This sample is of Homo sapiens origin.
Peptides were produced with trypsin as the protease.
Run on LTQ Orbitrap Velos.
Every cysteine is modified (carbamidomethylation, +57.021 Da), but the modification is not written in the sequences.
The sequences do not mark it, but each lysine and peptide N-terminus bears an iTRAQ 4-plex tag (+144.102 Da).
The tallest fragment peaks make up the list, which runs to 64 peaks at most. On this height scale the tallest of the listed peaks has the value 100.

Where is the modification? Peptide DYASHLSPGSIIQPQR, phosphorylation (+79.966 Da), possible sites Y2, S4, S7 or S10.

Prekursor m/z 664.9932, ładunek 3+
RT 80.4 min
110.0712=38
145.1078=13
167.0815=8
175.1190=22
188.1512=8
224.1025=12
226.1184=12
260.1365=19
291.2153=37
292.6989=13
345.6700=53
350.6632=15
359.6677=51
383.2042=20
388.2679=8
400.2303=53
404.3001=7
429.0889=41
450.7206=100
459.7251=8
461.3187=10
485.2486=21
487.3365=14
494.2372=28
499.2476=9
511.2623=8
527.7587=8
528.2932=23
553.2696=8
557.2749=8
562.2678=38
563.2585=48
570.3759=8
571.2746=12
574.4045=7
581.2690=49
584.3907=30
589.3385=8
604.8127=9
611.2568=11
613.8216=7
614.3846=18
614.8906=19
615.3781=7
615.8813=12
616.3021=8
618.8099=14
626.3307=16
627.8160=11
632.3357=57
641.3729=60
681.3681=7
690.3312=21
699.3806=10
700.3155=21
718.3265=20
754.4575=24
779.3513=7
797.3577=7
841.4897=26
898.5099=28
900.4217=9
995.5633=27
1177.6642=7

Compatible with b5++ at 359.6677, b4 at 581.2690 and b5 at 718.3265: S7. Not compatible: S4. Evidence: y7 at 841.4897, y8 at 898.5099 and y9 at 995.5633. Fits S7. Does not fit S10. Ion(s) b5++ at 359.6677, b3 at 494.2372 and b4 at 581.2690: match for S7, no match for Y2. The modified residue is S7: DYASHLS[Phospho]PGSIIQPQR.

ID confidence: 0.99
What each peak is: b7-H3PO4++ = 450.72; y5 = 641.37; precursor-H3PO4+++ = 632.34; y3 = 400.23; b5++ = 359.67; b4 = 581.27; b4-H2O = 563.26; H immonium = 110.07; b3 = 494.24; y8 = 898.51; y9 = 995.56; y7 = 841.49; y6 = 754.46; y4 = 528.29; y1 = 175.12; a5 = 690.33; b5-H2O = 700.32; y3-NH3 = 383.20; b5 = 718.33; b1 = 260.14; b5-H2O++ = 350.66; tag ion = 145.11; int(QP) = 226.12; b10-H3PO4++ = 571.27; b11-H3PO4++ = 627.82; b10-H2O++ = 611.26; b8-H3PO4++ = 499.25; a4 = 553.27; y4-NH3 = 511.26; y11-H3PO4++ = 589.34; b9-H3PO4++ = 527.76; y11-H3PO4 = 1177.66